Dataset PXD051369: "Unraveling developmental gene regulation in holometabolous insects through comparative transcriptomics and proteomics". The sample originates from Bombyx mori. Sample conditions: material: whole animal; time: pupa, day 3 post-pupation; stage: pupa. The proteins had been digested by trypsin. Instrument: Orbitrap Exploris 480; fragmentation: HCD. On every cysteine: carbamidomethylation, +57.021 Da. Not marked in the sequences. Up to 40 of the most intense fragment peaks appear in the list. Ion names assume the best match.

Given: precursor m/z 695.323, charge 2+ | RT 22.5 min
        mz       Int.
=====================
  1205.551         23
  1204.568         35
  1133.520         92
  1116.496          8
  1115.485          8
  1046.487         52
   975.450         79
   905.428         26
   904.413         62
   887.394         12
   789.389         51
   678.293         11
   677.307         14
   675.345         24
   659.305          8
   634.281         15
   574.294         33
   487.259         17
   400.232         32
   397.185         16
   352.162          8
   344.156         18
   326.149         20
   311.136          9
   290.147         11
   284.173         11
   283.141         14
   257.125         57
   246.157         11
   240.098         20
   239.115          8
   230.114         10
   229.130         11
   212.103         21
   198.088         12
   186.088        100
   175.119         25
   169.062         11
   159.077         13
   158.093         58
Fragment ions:
y1 +R	175.119
y4 +PAG	400.232
y5 +S	487.259
y6 +S	574.294
y7 +T	675.345
y8 +N	789.389
y9 +N(+0.98)	904.413
y10 +A	975.450
y11 +A	1046.487
y12 +S	1133.520
y13 +A	1204.568
b2 +NA	186.088
b3 +A	257.125
b4 +S	344.156
y9-NH3	887.394
y12-NH3	1116.496
b2-NH3	169.062
b3-H2O	239.115
b3-NH3	240.098
b4-H2O	326.149
b5-H2O	397.185
a2	158.093
a3	229.130
internal AS	159.077
internal AAS-H2O	212.103
internal AAS	230.114
First choice: NAASAAN(+0.98)NTSSPAGR 0.98
Molecular formula: C53H88N20O24
Monoisotopic mass: 1388.6280 Da
Bond coverage: 11 of 14
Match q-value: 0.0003
Residues whose order the peaks leave open: N1-A2, P12-G14